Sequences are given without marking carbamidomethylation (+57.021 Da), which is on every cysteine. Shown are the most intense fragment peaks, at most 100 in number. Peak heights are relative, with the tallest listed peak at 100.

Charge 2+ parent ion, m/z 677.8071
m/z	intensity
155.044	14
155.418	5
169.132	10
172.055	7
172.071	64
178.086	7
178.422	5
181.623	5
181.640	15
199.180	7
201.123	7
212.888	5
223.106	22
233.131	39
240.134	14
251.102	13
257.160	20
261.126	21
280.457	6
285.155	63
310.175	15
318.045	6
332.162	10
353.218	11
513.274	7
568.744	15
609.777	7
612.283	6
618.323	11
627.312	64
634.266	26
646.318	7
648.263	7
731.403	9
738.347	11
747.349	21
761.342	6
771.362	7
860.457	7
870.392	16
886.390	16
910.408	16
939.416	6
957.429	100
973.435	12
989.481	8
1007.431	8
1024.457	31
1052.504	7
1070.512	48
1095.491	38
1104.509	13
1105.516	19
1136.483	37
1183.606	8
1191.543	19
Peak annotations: 618.323 -> y5; 731.403 -> y6 +L; 989.481 -> y8 +EE; 1104.509 -> y9 +D; 1191.543 -> y10 +S; 251.102 -> b2 +YS; 1136.483 -> b9; 568.744 -> b9²⁺; 201.123 -> y2-H2O; 223.106 -> a2
Assignment: YSDEELRQDIS
How sure: 0.99
Alternative assignments: none
Modifications: none; Monoisotopic mass: 1353.6048 Da; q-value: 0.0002; Protein match: V-type proton ATPase subunit H (VMA13, P41807); Organism: Saccharomyces cerevisiae; Cleavage: one end was not made by the enzyme

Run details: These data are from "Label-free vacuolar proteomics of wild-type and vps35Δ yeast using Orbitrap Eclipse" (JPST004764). This sample is of Saccharomyces cerevisiae origin. The enzyme used for digestion was trypsin. Instrument = Orbitrap Eclipse; fragmentation = HCD.